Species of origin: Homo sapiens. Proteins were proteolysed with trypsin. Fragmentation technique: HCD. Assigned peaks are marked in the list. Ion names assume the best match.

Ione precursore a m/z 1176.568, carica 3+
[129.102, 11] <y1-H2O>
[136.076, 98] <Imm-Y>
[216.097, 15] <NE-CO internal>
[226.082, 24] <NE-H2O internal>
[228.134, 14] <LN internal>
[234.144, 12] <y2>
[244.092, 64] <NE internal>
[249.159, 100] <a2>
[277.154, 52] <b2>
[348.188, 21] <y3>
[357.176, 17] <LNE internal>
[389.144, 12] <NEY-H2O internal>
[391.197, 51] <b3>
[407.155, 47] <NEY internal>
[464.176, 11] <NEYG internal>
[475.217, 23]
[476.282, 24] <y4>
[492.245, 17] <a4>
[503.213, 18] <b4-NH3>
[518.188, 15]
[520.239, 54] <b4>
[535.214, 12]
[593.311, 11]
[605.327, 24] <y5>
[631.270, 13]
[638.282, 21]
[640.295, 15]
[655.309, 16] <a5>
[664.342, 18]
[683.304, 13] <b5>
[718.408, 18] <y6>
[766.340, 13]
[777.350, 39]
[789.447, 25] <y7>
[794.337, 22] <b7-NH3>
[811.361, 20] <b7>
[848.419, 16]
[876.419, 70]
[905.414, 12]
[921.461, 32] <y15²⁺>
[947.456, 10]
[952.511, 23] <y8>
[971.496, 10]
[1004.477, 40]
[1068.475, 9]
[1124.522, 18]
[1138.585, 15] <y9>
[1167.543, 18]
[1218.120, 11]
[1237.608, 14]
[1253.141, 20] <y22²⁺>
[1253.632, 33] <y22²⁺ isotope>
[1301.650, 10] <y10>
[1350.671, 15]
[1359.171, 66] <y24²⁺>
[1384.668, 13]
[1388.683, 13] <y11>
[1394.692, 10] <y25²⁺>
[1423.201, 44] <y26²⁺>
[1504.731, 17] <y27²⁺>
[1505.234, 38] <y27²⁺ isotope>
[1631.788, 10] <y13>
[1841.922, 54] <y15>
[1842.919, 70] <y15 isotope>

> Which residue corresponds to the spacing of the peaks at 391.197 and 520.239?
Between the peaks lies a gap of 129.042, matching glutamate (E), for which the residue mass is 129.043.

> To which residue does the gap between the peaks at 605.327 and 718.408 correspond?
The difference is 113.081, which corresponds to leucine or isoleucine (L/I), residue mass 113.084.

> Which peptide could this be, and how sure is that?
YLNEYGAPDAGGLEHVPLGWSYWYALEKNSK (0.99)